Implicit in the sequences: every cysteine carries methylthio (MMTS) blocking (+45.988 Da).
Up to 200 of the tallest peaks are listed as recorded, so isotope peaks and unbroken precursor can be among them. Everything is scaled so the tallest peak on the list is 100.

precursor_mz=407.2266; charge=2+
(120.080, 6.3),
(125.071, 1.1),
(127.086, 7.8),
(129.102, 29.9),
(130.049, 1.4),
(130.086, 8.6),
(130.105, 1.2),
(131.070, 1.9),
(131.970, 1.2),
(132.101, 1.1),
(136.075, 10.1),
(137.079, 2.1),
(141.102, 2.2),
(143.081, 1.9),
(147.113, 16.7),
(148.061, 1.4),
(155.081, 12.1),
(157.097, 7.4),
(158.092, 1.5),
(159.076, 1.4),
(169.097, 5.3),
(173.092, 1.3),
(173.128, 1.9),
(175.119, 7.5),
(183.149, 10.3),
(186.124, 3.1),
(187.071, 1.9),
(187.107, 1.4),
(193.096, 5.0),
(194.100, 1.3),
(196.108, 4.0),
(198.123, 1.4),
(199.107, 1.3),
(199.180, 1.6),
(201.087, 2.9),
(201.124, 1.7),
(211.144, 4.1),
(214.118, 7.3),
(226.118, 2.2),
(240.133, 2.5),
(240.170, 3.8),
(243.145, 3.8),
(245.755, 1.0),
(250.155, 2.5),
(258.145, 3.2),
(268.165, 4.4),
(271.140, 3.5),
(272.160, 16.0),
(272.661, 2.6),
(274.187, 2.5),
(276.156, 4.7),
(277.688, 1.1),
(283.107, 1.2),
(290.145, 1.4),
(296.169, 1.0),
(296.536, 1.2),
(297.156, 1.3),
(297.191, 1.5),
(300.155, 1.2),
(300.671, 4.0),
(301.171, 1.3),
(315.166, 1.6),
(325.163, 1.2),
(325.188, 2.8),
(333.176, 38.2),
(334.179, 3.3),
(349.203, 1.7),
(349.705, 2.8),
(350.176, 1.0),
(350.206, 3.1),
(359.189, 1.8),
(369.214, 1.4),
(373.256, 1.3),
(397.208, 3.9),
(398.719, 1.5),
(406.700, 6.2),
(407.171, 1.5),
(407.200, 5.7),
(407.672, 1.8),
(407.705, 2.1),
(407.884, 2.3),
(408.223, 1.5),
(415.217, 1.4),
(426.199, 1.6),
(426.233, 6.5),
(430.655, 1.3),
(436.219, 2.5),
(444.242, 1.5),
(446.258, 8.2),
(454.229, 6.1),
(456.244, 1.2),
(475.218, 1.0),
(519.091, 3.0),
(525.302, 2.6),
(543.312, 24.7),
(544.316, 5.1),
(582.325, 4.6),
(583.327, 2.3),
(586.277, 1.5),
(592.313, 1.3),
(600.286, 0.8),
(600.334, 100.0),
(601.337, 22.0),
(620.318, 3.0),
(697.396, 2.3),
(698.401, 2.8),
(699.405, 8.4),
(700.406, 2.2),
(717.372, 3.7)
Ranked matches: {"GGVGPIGEK": "99%"}
Modified residues: none | Calculated monoisotopic mass: 812.4392 Da | Precursor error: -0.7 ppm | Explained intensity: 71% | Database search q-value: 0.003 | Residues whose order the peaks leave open: none
Annotated peaks: 147.113 y1 | 276.156 y2 | 333.176 y3 | 446.258 y4 | 543.312 y5 | 272.160 y5^2 | 600.334 y6 | 300.671 y6^2 | 699.405 y7 | 350.206 y7^2 | 214.118 b3 | 271.140 b4 | 129.102 y1-18 | 130.086 y1-17 | 258.145 y2-18 | 315.166 y3-18 | 525.302 y5-18 | 582.325 y6-18 | 196.108 b3-18 | 186.124 a3 | 243.145 a4 | 127.086 int. GP-28 | 155.081 int. GP | 157.097 int. GV | 159.076 int. GE-28 | 183.149 int. PI-28 | 187.071 int. GE | 211.144 int. PI | 268.165 int. GPI | 300.155 int. IGE | 325.188 int. GPIG | 397.208 int. PIGE | 130.105 y1-18 13C | 272.661 y5^2 13C | 301.171 y6^2 13C | 334.179 y3 13C | 544.316 y5 13C | 583.327 y6-18 13C | 601.337 y6 13C | 700.406 y7 13C

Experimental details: Sample organism: Marchantia polymorpha. The proteins were cleaved with trypsin. MS/MS on Orbitrap Exploris 480, fragmentation by HCD.